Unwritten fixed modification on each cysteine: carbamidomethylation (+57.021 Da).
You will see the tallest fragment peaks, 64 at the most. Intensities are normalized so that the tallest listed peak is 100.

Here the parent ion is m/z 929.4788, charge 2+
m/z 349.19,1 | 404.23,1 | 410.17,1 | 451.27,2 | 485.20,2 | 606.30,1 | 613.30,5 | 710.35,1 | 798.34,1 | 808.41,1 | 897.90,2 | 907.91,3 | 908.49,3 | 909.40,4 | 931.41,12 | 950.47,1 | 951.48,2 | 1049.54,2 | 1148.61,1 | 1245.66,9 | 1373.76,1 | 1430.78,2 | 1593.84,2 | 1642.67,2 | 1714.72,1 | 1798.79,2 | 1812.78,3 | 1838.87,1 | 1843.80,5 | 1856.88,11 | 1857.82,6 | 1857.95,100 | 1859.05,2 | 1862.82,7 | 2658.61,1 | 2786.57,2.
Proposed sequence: YTYGKPVVGSVTATVCR
Confidence in the match: confident, 99%
Lower-ranked matches: none in contention
Theoretical neutral mass: 1856.9455 Da | Precursor error: -1.3 ppm | Share of listed intensity explained: 65% | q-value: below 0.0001 | Observed mass: 1856.943 Da
Matched peaks:
m/z 410.17: b3-H2O
m/z 485.20: b4
m/z 606.30: y5
m/z 613.30: b5
m/z 710.35: b6
m/z 908.49: b8
m/z 950.47: y9
m/z 1049.54: y10
m/z 1148.61: y11
m/z 1245.66: y12
m/z 1373.76: y13
m/z 1430.78: y14
m/z 1593.84: y15
m/z 1857.95: p

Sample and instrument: Digestion of the proteins employed trypsin. These spectra were measured on timsTOF Pro.